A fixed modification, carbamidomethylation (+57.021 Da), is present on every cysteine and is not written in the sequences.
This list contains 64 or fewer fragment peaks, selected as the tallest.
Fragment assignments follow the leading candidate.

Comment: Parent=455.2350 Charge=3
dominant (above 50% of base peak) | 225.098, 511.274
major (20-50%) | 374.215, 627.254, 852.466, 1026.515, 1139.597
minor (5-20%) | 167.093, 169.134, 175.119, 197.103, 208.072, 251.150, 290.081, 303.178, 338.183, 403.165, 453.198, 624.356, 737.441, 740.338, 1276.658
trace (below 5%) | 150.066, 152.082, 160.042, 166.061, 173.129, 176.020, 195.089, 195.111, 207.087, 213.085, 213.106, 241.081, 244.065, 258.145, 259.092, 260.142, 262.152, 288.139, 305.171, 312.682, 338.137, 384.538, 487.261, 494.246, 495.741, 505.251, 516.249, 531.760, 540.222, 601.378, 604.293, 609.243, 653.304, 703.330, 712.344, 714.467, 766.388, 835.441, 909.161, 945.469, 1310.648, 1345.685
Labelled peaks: no ion series assigned
First choice: none found
Observed mass: 1362.683 Da

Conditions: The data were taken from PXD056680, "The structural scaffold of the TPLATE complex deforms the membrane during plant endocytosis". Organism of origin: Arabidopsis thaliana. Peptides were produced with trypsin as the protease. The data were collected using HCD fragmentation.